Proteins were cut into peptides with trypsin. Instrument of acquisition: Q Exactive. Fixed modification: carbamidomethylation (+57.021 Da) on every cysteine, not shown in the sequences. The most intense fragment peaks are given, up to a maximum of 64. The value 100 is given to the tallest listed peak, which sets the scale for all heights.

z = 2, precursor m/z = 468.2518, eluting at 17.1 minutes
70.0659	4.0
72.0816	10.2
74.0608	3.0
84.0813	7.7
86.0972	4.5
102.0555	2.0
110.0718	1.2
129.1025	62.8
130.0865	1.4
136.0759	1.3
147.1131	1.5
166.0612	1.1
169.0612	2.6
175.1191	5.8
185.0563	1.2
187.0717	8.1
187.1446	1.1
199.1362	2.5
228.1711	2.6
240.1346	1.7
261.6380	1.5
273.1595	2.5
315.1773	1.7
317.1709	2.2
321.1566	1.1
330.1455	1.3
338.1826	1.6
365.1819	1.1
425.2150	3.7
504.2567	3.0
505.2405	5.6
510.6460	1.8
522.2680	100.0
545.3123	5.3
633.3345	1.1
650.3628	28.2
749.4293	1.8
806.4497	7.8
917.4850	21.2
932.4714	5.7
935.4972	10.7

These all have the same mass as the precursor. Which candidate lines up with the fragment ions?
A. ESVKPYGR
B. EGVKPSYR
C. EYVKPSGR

Choice B (EGVKPSYR). b and y ions matched to peaks: 2 for A, 9 for B and 2 for C.

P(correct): 0.99
Ion assignments: 70.0659 P immonium; 72.0816 V immonium; 84.0813 K-NH3 immonium; 102.0555 a1; 136.0759 Y immonium; 169.0612 b2-H2O; 175.1191 y1; 187.0717 b2; 228.1711 VK internal; 261.6380 y4++; 317.1709 y5-NH3++; 321.1566 y2-NH3; 338.1826 y2; 425.2150 y3; 504.2567 y4-H2O; 505.2405 y4-NH3; 522.2680 y4; 633.3345 y5-NH3; 650.3628 y5; 749.4293 y6; 806.4497 y7; 935.4972 parent